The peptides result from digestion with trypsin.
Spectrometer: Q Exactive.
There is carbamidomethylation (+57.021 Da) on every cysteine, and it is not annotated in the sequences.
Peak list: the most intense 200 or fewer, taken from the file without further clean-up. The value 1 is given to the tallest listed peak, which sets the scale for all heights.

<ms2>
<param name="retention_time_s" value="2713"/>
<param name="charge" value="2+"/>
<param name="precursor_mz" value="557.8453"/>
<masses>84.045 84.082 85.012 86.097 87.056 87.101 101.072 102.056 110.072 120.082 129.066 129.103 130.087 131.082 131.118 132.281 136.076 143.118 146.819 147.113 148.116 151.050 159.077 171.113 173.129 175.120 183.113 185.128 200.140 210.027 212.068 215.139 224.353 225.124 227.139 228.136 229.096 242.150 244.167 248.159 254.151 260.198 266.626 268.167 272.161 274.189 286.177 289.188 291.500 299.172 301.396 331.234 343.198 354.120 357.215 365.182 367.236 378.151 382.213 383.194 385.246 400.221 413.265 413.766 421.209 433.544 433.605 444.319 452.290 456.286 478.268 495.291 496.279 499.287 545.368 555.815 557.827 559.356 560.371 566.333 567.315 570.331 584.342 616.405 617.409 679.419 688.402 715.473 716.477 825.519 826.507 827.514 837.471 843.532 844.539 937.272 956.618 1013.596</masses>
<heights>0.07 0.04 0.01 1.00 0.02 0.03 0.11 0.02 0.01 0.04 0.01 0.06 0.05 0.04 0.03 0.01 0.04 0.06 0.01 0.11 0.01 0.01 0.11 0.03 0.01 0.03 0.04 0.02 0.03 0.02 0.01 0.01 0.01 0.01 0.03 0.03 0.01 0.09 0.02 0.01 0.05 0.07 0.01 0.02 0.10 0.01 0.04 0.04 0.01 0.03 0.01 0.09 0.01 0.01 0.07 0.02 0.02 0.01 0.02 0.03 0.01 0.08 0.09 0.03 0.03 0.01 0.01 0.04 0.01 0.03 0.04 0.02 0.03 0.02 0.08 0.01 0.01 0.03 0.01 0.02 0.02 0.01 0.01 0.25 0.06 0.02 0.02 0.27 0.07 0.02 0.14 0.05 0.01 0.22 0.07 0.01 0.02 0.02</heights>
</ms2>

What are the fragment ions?
147.113 y1 +K, 260.198 y2 +L, 331.234 y3 +A, 444.319 y4 +L, 545.368 y5 +T, 616.405 y6 +A, 715.473 y7 +V, 843.532 y8 +Q, 956.618 y9 +I, 159.077 b2 +TG, 272.161 b3 +I, 400.221 b4 +Q, 499.287 b5 +V, 570.331 b6 +A, 129.103 y1-18, 130.087 y1-17, 825.519 y8-18, 826.507 y8-17, 413.265 y8-18^2, 254.151 b3-18, 382.213 b4-18, 383.194 b4-17, 131.082 a2, 244.167 a3, 143.118 internal GI-28, 171.113 internal GI, 185.128 internal LA, 200.140 internal QV-28, 215.139 internal TL, 228.136 internal QV, 242.150 internal IQ, 268.167 internal ATL-18, 286.177 internal ATL, 299.172 internal GIQ, 357.215 internal ATLA, 385.246 internal VATL, 84.045 immonium Q-17, 84.082 immonium K-17, 86.097 immonium L/I, 101.072 immonium Q, 87.101 immonium L/I 13C, 148.116 y1 13C, 413.766 y8-18^2 13C, 617.409 y6 13C, 716.477 y7 13C, 827.514 y8-17 13C, 844.539 y8 13C

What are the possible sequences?
TGIQVATLALK, probability 0.99

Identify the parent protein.
VWFA domain-containing protein (FUG_LOCUS257754, A0A2H3FTM6, Gibberella zeae), residues 91 to 101.